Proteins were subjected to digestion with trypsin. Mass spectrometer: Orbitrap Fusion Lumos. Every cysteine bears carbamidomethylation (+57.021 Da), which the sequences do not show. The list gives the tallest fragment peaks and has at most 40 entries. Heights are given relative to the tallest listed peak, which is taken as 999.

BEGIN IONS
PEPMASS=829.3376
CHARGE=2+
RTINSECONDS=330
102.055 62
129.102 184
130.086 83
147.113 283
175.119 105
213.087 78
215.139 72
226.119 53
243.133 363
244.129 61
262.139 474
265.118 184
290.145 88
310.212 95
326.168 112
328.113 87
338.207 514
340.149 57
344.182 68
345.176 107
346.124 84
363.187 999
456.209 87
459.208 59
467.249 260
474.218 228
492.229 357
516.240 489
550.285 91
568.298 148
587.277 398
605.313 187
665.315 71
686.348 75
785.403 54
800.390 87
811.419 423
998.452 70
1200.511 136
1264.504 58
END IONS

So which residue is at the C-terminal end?
Residue: arginine (R).

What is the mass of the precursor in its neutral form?
1656.661 Da, from (m/z − 1.00728) × 2.

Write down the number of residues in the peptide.
Its length is 14 residues.

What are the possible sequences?
- EYTSDDM[Oxidation]NVAPEDR: 0.99

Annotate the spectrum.
a1 (102.055) | y1 (175.119) | a2 (265.118) | y2 (290.145) | y8^2 (474.218) | y4 (516.240) | y5 (587.277) | y6 (686.348) | y7 (800.390) | y9-64 (998.452) | y11-64 (1200.511) | y11 (1264.504)

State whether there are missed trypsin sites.
No.

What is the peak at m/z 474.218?
At m/z 474.218: y8^2, corresponding to the last 8 residues (MNVAPEDR), charge 2+.